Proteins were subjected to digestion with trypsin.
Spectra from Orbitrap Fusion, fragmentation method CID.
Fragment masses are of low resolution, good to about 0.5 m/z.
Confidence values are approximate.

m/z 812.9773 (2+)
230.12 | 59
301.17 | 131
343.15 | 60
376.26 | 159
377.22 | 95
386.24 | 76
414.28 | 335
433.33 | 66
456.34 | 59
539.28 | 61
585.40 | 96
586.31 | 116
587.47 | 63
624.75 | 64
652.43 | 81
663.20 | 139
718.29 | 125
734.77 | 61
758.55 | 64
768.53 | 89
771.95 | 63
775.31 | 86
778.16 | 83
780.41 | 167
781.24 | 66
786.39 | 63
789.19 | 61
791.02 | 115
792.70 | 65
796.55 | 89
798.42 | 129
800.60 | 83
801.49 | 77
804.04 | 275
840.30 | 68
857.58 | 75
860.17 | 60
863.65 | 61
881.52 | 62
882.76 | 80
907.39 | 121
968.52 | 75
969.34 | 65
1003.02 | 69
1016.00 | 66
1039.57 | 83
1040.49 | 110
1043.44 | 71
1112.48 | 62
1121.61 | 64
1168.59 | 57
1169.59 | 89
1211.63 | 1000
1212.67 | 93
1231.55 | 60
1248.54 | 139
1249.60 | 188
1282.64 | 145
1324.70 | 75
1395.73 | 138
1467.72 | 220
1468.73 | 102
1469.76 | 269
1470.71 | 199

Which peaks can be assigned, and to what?
301.17 b1+, 376.26 y1+, 386.24 a2+, 414.28 b2+, 539.28 y2+, 663.20 y10++, 768.53 y4+, 804.04 prec-H2O++, 857.58 b7+, 968.52 y6-H2O+, 1043.44 y7+, 1211.63 y9+, 1212.67 y9+ 13C, 1231.55 b10-H2O+, 1249.60 b10+, 1324.70 y10+

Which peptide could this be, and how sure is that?
* [+229.1629]-AIPAGAFTQYK[+229.1629], probable, 95%

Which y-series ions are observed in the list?
y1, y2, y4, y7, y9 and y10.

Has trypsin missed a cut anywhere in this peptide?
The peptide contains none.